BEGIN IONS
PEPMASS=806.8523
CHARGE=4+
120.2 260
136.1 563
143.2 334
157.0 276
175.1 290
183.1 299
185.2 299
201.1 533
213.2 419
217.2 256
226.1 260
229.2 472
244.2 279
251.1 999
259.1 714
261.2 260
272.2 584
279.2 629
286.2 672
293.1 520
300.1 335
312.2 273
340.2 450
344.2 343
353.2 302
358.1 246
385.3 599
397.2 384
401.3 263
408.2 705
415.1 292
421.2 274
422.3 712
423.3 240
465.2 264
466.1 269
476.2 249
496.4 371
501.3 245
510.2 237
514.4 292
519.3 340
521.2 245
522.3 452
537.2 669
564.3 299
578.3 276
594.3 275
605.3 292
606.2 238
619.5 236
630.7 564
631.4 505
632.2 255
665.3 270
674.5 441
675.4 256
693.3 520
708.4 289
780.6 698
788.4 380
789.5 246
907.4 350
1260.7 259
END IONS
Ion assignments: none
Hits: no reliable match

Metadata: Organism: Mus musculus. The data come from Orbitrap Fusion Lumos. The fragment scans are low resolution (about ±0.5 m/z).